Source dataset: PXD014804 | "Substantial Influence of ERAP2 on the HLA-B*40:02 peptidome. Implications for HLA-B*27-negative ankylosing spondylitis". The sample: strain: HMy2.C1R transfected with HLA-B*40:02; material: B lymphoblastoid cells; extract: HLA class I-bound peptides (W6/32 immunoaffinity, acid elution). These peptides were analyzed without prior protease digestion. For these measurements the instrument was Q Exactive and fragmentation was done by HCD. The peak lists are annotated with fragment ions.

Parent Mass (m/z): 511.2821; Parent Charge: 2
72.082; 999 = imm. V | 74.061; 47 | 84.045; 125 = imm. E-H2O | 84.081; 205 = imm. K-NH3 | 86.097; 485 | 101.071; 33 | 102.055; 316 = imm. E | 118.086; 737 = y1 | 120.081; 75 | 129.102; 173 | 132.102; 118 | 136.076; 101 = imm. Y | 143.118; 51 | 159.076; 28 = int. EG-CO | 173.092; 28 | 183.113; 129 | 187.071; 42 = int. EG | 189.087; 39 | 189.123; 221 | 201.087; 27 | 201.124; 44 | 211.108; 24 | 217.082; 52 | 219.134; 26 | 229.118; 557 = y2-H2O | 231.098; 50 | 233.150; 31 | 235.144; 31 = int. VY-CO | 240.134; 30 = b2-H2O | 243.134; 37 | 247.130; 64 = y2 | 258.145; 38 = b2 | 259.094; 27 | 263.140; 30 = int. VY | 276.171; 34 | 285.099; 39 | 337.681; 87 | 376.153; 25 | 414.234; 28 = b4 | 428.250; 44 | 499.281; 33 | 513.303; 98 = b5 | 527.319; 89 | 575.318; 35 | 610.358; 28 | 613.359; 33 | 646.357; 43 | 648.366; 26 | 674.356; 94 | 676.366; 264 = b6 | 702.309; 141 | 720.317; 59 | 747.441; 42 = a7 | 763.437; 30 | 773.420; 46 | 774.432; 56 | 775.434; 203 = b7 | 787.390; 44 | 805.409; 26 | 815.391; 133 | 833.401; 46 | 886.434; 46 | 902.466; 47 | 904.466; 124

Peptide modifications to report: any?
No, there is none to report.

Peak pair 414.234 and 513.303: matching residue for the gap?
The observed gap, 99.069, agrees with the residue mass of valine (V), 99.068.

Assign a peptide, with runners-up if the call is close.
KEGVVYVEV 99%
Another precursor seems to contribute: KEGLVM[+15.9949]VEV, charge 2, m/z 510.28; its peaks: 428.250: b4, 527.319: b5, 674.356: b6, 773.420: b7, 902.466: b8